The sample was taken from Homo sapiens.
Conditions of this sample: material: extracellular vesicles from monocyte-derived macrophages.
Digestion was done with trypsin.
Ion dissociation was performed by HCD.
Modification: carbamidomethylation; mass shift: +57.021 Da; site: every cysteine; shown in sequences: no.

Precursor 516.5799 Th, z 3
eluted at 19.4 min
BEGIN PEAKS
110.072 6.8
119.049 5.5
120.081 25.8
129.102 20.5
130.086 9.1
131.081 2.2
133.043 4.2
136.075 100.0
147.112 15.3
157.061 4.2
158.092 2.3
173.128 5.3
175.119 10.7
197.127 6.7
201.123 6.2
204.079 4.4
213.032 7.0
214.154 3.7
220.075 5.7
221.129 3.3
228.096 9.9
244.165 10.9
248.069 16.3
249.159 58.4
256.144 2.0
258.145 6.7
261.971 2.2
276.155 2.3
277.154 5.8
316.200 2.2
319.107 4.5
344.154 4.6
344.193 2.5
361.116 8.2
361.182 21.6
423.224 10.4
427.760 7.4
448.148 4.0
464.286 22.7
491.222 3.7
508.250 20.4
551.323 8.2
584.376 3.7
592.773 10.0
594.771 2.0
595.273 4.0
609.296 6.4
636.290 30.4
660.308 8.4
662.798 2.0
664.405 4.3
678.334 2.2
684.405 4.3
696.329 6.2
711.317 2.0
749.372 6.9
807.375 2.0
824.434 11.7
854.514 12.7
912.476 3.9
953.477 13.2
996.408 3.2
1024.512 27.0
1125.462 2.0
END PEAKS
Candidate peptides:
#1 YISCAECLKFEK (prob. 99%)
PTMs: only the fixed ones
Formula: C68H106N16O21S2
Calculated mass: 1546.7160 Da
Precursor mass error: +1.2 ppm
Bond coverage: 10 of 11
Source protein: Integrin beta-2 (ITGB2, P05107)
Location: 625-636
Organism: Homo sapiens
Marked peaks:
120.081: imm(F)
129.102: y1-H2O
130.086: y1-NH3
133.043: imm(C(cam))
136.075: imm(Y)
147.112: y1
173.128: int(IS-CO)
201.123: int(IS)
220.075: int(SC-CO)
248.069: int(SC)
249.159: a2
258.145: y2-H2O
276.155: y2
277.154: b2
319.107: int(SCA)
361.116: int(CAE)
423.224: y3
448.148: int(SCAE)
551.323: y4
592.773: y9^2
636.290: y10^2
664.405: y5
824.434: y6
953.477: y7
1024.512: y8